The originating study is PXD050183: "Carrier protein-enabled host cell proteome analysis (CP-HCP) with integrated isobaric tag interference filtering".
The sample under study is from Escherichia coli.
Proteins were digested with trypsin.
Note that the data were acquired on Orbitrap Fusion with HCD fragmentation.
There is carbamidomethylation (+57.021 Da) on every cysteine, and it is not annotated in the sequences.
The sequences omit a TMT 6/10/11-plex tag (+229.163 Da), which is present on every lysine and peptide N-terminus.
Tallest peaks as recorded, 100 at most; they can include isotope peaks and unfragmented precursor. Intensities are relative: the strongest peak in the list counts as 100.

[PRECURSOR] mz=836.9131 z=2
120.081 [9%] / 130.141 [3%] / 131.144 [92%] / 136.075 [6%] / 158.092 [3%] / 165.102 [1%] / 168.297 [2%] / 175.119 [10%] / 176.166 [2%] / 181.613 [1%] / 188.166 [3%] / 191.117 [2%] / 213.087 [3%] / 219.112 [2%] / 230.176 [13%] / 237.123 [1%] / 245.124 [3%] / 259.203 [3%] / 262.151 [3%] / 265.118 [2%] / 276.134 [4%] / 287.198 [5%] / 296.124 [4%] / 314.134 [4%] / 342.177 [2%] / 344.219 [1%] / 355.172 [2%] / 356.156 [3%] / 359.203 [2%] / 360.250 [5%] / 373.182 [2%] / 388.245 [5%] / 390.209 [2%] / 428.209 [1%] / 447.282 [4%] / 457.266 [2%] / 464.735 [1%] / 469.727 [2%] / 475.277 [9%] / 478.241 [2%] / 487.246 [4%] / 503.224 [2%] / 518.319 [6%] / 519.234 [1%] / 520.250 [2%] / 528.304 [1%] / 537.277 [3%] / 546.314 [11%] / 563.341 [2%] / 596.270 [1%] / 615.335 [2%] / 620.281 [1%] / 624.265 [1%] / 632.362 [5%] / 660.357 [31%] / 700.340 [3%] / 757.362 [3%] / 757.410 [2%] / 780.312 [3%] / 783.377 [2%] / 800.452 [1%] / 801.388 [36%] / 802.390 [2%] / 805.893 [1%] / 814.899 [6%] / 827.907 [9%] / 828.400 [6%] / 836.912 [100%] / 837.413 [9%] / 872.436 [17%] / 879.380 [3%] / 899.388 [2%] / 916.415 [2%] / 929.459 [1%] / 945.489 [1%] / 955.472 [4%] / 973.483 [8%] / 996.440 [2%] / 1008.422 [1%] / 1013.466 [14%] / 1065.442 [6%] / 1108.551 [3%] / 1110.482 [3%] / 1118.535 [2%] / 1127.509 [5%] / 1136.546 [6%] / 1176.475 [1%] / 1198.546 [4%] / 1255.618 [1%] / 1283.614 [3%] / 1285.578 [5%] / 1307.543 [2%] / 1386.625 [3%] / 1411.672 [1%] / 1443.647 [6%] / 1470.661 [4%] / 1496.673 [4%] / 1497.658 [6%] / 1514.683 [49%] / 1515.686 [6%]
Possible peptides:
1. GTSANPDTYFQSR | 0.99
Monoisotopic mass: 1671.8056 Da
Precursor mass error: +3.6 ppm
Explained intensity: 66%
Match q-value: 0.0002
Protein: Probable pyruvate-flavodoxin oxidoreductase (ydbK, P52647)
Residues: 213-225
Protein's organism: Escherichia coli
Precursor neutral mass: 1671.812 Da
Order not shown by the fragments: none
Fragment assignments: F immonium (120.081), reporter ion (130.141), reporter ion (131.144), Y immonium (136.075), y1-NH3+ (158.092), y1+ (175.119), PD internal (213.087), TY-CO internal (237.123), y2-NH3+ (245.124), y2+ (262.151), TY internal (265.118), FQ internal (276.134), PDT-H2O internal (296.124), PDT internal (314.134), y3-NH3+ (373.182), y3+ (390.209), y4-NH3+ (520.250), y4+ (537.277), PDTYF internal (624.265), b5+ (660.357), y5+ (700.340), b6+ (757.410), y6-H2O+ (783.377), y6+ (801.388), y6+ M+1 (802.390), prec-H2O++ (827.907), prec++ (836.912), prec++ M+1 (837.413), b7+ (872.436), y7-NH3+ (899.388), y7+ (916.415), b8-H2O+ (955.472), b8+ (973.483), y8-NH3+ (996.440), y8+ (1013.466), a9+ (1108.551), y9-NH3+ (1110.482), b9-H2O+ (1118.535), y9+ (1127.509), b9+ (1136.546), y10+ (1198.546), a10+ (1255.618), b10+ (1283.614), y11+ (1285.578), y12+ (1386.625), b11+ (1411.672)